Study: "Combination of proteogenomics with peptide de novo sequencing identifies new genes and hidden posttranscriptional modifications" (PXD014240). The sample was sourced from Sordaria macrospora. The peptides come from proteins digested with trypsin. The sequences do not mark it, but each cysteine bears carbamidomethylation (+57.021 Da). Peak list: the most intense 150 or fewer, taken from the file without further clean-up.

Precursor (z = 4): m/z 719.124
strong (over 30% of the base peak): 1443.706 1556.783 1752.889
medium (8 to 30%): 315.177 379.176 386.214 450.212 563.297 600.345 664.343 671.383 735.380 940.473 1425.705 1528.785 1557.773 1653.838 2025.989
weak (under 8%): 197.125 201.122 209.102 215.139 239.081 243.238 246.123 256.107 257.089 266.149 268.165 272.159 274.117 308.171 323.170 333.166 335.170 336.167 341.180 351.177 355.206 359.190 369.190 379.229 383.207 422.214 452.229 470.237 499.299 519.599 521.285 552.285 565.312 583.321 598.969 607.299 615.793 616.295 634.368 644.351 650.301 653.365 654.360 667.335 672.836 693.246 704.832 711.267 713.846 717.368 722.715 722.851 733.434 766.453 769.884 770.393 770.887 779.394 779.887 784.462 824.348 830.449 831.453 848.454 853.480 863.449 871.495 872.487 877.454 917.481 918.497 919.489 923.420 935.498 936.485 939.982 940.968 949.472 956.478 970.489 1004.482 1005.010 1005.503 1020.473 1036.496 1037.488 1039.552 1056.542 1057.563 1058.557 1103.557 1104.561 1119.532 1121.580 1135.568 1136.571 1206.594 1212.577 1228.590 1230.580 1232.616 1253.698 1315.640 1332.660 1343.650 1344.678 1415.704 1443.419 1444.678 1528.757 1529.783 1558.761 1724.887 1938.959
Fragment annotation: 201.12 [internal-SL], 209.10 [internal-HA], 215.14 [internal-TI], 246.12 [internal-WS-CO], 256.11 [internal-WS-H2O], 272.16 [internal-SLA], 274.12 [internal-WS], 308.17 [internal-VHA], 315.18 [y3-CH4SO], 333.17 [b3-H2O], 351.18 [b3], 359.19 [y7-H2O++], 379.18 [y3], 383.21 [internal-PVW], 386.21 [y4-CH4SO], 422.21 [b4], 450.21 [y4], 470.24 [internal-PVWS], 499.30 [y5-CH4SO], 519.60 [b15+++], 521.29 [b5], 552.29 [y10-H2O++], 563.30 [y5], 583.32 [internal-PVWSL], 600.35 [y6-CH4SO], 634.37 [b6], 654.36 [internal-PVWSLA], 664.34 [y6], 671.38 [y7-CH4SO], 713.85 [b14-NH3++], 717.37 [y7-H2O], 733.43 [b7], 735.38 [y7], 769.88 [b15-H2O++], 784.46 [y8-CH4SO], 830.45 [y8-H2O], 831.45 [y8-H2O isotope], 848.45 [y8], 871.50 [y9-CH4SO], 917.48 [y9-H2O], 935.50 [y9], 1103.56 [y10-H2O], 1104.56 [y10-H2O isotope], 1121.58 [y10], 1228.59 [b12], 1253.70 [y12-CH4SO], 1315.64 [b13], 1415.70 [a14], 1443.71 [b14], 1528.79 [a15], 1529.78 [a15 isotope], 1556.78 [b15], 1653.84 [b16], 1752.89 [b17], 1938.96 [b18], 2025.99 [b19]
Best match: NVHAVIVGEHGDSQLPVWSLATIAGM[Oxidation]R (prob. 99%)
Modifications: oxidation on M26
Elemental formula: C126H201N37O38S
Monoisotopic mass: 2872.4654 Da
Bond coverage: 18 of 26
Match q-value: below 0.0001
Measured neutral mass: 2872.467 Da
Order not fixed by the main ion series: N1-H3, G8-D12, G25-R27